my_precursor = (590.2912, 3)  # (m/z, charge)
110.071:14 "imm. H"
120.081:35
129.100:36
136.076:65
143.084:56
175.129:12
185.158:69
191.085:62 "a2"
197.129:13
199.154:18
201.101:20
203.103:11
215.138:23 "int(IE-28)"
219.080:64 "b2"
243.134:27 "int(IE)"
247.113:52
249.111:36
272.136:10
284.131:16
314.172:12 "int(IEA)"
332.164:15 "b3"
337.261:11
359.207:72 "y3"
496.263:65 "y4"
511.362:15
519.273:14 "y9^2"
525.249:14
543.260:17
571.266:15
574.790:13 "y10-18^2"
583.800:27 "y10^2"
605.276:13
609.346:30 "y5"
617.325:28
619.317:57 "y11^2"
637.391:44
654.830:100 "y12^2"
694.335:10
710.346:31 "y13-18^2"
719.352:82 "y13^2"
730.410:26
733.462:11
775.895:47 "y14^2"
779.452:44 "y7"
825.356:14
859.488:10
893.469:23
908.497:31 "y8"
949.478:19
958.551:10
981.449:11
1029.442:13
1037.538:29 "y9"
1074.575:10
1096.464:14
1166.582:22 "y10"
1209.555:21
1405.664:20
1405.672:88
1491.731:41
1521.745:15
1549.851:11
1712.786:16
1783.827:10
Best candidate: SMIEAAEEEGLIHPSR, fairly high, 90% or SMIEAAEEEGIIHPSR, very low, 10%
Mass error: +3.2 ppm | Share of listed intensity explained: 47% | Cleavages seen: 11 of 15 | Observed mass: 1767.852 Da

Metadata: Enzyme: trypsin.